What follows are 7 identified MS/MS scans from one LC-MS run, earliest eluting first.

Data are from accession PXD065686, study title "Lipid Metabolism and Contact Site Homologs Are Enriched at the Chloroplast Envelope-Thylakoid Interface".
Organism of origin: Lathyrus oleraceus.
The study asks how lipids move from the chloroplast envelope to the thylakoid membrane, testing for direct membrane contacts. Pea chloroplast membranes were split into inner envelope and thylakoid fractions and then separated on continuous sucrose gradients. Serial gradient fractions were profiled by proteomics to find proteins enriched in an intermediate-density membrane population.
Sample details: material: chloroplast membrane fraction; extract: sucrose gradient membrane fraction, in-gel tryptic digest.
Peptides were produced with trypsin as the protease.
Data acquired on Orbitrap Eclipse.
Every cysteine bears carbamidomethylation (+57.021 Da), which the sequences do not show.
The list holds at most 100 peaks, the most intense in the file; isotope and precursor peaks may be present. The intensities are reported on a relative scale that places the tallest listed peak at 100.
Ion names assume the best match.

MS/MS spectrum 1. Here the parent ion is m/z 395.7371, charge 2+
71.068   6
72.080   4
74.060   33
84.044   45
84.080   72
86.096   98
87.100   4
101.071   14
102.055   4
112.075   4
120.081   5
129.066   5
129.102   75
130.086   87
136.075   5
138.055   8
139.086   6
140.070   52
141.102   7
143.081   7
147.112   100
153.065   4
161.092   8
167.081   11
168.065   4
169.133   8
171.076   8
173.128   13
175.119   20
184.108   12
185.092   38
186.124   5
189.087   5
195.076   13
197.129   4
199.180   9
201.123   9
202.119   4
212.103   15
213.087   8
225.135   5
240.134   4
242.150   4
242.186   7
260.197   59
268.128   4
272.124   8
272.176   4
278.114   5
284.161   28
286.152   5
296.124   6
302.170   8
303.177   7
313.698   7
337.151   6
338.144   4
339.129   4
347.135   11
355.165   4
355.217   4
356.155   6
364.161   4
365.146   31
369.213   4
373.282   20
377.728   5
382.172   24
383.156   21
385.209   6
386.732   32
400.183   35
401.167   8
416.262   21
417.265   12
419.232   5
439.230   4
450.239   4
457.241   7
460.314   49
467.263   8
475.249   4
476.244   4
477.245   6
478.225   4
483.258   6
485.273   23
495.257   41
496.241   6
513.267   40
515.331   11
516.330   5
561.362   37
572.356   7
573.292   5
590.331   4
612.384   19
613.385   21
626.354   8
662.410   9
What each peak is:
74.060,Imm-T
84.044,Imm-Q-NH3
84.080,Imm-K-NH3
86.096,Imm-L/I
87.100,Imm-L/I M+1
101.071,a1
129.102,y1-H2O
130.086,y1-NH3
147.112,y1
202.119,a2
212.103,b2-H2O
213.087,b2-NH3
242.186,y2-H2O
260.197,y2
272.176,y5-H2O^2+
284.161,int. TSL-H2O
302.170,int. TSL
373.282,y3
386.732,p-H2O^2+
400.183,b4-H2O
401.167,b4-NH3
460.314,y4
513.267,b5-H2O
561.362,y5
626.354,b6-H2O
662.410,y6
Matches:
1. QTTSLIK	almost certain
Matched intensity: 56%; Order taken from the database: none

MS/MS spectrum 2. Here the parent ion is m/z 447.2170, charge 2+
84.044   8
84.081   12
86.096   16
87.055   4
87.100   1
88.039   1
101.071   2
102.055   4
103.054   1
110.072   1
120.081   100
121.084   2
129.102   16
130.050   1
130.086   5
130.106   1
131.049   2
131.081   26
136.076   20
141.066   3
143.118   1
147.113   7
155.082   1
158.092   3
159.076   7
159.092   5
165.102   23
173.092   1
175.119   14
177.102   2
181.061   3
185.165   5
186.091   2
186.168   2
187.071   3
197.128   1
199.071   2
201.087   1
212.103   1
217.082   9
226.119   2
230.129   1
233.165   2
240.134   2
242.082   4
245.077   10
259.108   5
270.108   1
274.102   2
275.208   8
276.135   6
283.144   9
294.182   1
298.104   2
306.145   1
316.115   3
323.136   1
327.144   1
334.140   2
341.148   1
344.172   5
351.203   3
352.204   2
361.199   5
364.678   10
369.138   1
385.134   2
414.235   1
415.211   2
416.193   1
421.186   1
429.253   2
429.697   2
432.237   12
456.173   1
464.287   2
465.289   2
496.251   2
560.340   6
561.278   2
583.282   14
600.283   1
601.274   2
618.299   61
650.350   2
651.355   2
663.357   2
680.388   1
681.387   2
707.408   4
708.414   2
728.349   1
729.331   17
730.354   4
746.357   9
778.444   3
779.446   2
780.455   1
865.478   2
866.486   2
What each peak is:
84.044,Imm-E-H2O
101.071,Imm-Q
102.055,Imm-E
120.081,Imm-F
121.084,Imm-F M+1
158.092,y1-NH3
159.076,int. GE-CO
159.092,Imm-W
173.092,int. EA-CO
175.119,y1
187.071,int. GE
201.087,int. EA
259.108,b2-NH3
276.135,b2
344.172,y2-NH3
361.199,y2
364.678,y6-H2O^2+
415.211,y3-NH3
432.237,y3
561.278,y4
600.283,y5-H2O
601.274,y5-NH3
618.299,y5
728.349,y6-H2O
729.331,y6-NH3
746.357,y6
Matches:
1. FQGEAWR	almost certain
Matched intensity: 49%; Order taken from the database: none

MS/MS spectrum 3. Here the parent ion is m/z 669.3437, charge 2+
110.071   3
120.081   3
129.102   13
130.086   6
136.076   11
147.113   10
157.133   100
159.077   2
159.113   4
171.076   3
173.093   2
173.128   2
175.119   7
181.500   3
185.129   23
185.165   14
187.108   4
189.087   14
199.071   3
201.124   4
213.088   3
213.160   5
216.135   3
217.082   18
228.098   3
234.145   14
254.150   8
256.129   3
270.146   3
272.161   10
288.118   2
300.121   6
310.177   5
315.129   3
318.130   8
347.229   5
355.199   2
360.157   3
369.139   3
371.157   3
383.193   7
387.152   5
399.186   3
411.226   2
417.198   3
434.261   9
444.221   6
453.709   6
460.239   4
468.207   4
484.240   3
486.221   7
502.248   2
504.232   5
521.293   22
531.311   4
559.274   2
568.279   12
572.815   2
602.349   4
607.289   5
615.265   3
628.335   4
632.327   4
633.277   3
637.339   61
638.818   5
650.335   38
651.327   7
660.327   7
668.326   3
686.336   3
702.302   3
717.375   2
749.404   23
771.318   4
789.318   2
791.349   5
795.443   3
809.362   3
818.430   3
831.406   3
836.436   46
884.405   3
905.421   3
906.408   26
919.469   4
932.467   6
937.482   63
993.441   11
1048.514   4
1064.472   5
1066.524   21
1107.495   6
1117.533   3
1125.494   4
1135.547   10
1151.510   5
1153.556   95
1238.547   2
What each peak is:
129.102,y1-H2O
130.086,y1-NH3
147.113,y1
157.133,a2
159.113,int. SV-CO
171.076,int. TS-H2O
173.128,int. IS-CO
185.129,b2
187.108,int. SV
189.087,int. TS
199.071,int. SE-H2O
201.124,int. IS
216.135,y2-H2O
217.082,int. SE
234.145,y2
254.150,b3-H2O
272.161,b3
300.121,int. SET-H2O
318.130,int. SET
347.229,y3
383.193,b4-H2O
417.198,int. ETSV
434.261,y4
460.239,y9-H2O^2+
484.240,b5-H2O
502.248,b5
521.293,y5
568.279,y11-H2O^2+
632.327,y6-H2O
650.335,y6
749.404,y7
818.430,y8-H2O
836.436,y8
919.469,y9-H2O
937.482,y9
1048.514,y10-H2O
1066.524,y10
1135.547,y11-H2O
1153.556,y11
Matches:
1. AISETSVESSISK	almost certain
Matched intensity: 65%; Order taken from the database: A1-I2

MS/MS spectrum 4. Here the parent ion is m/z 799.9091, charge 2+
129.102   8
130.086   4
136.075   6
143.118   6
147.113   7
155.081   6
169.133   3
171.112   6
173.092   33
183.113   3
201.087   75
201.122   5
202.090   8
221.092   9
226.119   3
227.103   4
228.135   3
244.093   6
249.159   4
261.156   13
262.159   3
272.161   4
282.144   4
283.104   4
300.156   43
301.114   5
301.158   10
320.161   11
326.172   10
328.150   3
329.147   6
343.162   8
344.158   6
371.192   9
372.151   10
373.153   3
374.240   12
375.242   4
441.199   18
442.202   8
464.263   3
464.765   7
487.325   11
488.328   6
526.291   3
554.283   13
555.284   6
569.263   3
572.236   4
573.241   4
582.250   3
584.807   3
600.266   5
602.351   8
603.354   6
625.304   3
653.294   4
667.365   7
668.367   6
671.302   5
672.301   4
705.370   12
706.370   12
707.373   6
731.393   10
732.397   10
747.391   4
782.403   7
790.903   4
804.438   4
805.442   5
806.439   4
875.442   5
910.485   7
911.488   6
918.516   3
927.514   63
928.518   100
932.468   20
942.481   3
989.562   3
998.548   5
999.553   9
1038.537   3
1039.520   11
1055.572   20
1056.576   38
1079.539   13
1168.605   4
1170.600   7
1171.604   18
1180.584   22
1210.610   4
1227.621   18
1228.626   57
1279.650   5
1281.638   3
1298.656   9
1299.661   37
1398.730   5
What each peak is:
129.102,y1-H2O
130.086,y1-NH3
136.075,Imm-Y
147.113,y1
221.092,b2
320.161,b3
747.391,y7
790.903,p-H2O^2+
875.442,y9
932.468,y10
1079.539,y11
1180.584,y12
1279.650,y13
Matches:
1. YGVVTFGGAASDEVVK	highly likely
Matched intensity: 11%; Order taken from the database: Y1-G2, G8-A9, A10-V15

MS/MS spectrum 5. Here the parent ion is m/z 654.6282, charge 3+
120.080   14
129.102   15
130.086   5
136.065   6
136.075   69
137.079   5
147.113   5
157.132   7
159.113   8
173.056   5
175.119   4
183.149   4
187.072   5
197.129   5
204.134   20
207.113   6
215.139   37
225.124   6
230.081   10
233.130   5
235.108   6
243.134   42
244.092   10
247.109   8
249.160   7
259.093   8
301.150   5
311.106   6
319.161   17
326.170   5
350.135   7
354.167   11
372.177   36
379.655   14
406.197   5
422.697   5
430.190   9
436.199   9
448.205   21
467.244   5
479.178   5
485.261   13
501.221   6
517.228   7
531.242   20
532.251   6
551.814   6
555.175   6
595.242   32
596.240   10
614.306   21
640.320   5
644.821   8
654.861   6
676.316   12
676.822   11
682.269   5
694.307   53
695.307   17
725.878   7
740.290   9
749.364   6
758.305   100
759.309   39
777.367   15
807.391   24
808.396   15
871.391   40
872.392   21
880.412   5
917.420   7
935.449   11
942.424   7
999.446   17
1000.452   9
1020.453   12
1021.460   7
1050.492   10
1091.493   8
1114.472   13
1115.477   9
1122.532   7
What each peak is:
129.102,y1-H2O
130.086,y1-NH3
136.075,Imm-Y
137.079,Imm-Y M+1
147.113,y1
173.056,int. DG
187.072,int. AD
204.134,y2
207.113,int. YA-CO
215.139,a2
225.124,b2-H2O
235.108,int. YA
243.134,b2
244.092,int. ADG
259.093,int. EE
301.150,y3-H2O
311.106,int. YM(+15.99)
319.161,y3
350.135,int. YAD
354.167,b3-H2O
372.177,b3
379.655,y6^2+
406.197,int. LEY
430.190,y4-H2O
436.199,y7^2+
448.205,y4
479.178,int. EYAD
485.261,b4
501.221,int. EELE
531.242,y5-CH4SO
555.175,int. YM(+15.99)ED
595.242,y5
596.240,y5 M+1
614.306,b5
694.307,y6-CH4SO
695.307,y6-CH4SO M+1
740.290,y6-H2O
758.305,y6
759.309,y6 M+1
777.367,b6
807.391,y7-CH4SO
808.396,y7-CH4SO M+1
871.391,y7
872.392,y7 M+1
935.449,y9-CH4SO
942.424,y8
999.446,y9
1000.452,y9 M+1
1020.453,b9
1021.460,b9 M+1
1091.493,b10
1114.472,y10
1115.477,y10 M+1
Matches:
1. LEELEYADGAIYM(+15.99)EDGK	almost certain
Matched intensity: 82%; Order taken from the database: L1-E2

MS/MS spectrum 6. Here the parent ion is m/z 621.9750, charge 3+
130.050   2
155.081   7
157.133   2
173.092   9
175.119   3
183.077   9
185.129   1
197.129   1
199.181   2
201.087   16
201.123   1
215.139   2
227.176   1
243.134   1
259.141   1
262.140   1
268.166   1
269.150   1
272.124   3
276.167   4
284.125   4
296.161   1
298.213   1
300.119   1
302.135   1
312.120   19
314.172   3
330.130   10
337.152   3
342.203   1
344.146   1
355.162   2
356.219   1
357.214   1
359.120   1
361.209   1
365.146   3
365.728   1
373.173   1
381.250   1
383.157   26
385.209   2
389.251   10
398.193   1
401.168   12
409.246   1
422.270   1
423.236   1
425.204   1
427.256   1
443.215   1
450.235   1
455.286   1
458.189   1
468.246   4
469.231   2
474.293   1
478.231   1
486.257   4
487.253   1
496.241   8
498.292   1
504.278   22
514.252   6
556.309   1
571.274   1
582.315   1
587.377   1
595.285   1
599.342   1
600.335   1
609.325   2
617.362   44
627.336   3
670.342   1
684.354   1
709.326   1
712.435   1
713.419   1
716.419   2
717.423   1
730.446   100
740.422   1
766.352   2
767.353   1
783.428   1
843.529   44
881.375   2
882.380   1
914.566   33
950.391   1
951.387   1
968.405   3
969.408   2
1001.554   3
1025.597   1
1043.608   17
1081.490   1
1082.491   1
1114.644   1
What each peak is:
175.119,y1
259.141,y2-NH3
276.167,y2
312.120,b3-NH3
423.236,y3
458.189,b4
595.285,y5
670.342,b6
709.326,y6
766.352,y7
767.353,y7 M+1
783.428,b7
881.375,y8
882.380,y8 M+1
950.391,y9-H2O
951.387,y9-NH3
968.405,y9
969.408,y9 M+1
1081.490,y10
1082.491,y10 M+1
Matches:
1. VNDEVLLLSDGNGDFTR	highly likely
Matched intensity: 9%; Order taken from the database: V1-E4, V5-L6, G13-D14
Likely also present: EAEAILLDITR/2 at m/z 622.35, with b2 201.087, b3 330.130, y3 389.251, b4 401.168, y4 504.278, b5 514.252, y5 617.362, b6 627.336, y6 730.446, b7 740.422, y7 843.529, y8 914.566, y9 1043.608, y10 1114.644

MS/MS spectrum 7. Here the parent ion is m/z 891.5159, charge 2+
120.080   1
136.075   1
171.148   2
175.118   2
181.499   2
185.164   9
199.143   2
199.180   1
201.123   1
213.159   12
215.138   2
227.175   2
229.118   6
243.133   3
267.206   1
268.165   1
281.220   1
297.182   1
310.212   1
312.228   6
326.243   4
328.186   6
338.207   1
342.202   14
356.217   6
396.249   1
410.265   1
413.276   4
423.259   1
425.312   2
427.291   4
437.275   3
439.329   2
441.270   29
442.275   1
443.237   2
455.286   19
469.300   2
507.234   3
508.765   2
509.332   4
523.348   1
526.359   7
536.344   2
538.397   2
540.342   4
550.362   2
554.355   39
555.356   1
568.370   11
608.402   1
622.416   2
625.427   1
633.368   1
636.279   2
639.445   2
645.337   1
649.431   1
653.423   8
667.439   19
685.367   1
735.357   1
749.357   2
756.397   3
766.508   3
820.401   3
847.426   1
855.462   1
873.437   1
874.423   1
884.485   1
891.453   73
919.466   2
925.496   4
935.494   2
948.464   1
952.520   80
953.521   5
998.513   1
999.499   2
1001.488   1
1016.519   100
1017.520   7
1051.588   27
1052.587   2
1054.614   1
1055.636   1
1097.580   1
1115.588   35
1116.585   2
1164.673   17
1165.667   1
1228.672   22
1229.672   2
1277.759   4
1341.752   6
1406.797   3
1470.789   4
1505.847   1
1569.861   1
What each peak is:
171.148,int. VV-CO
175.118,y1
185.164,a2
199.143,int. VV
199.180,int. LI-CO
201.123,int. VE-CO
213.159,b2
215.138,int. EL-CO
227.175,int. LI
229.118,int. VE
243.133,int. EL
268.165,int. PVA
310.212,int. IVP
312.228,b3
326.243,int. LIV
328.186,int. VVE
338.207,int. ELI-H2O
342.202,int. VEL
356.217,int. ELI
413.276,a4
423.259,b4-H2O
441.270,b4
442.275,b4 M+1
443.237,y4-CH4SO
455.286,int. VELI
507.234,y4
508.765,y9^2+
526.359,a5
536.344,b5-H2O
554.355,b5
555.356,b5 M+1
636.279,y5
639.445,a6
649.431,b6-H2O
667.439,b6
685.367,y6-CH4SO
749.357,y6
756.397,y7-CH4SO
766.508,b7
820.401,y7
855.462,y8-CH4SO
919.466,y8
952.520,y9-CH4SO
953.521,y9-CH4SO M+1
998.513,y9-H2O
999.499,y9-NH3
1016.519,y9
1017.520,y9 M+1
1051.588,y10-CH4SO
1052.587,y10-CH4SO M+1
1097.580,y10-H2O
1115.588,y10
1116.585,y10 M+1
1164.673,y11-CH4SO
1165.667,y11-CH4SO M+1
1228.672,y11
1229.672,y11 M+1
1277.759,y12-CH4SO
1341.752,y12
1406.797,y13-CH4SO
1470.789,y13
1569.861,y14
Matches:
1. IVVELIVPVAIEQGM(+15.99)R	almost certain
Matched intensity: 79%; Order taken from the database: I1-V2, Q13-M15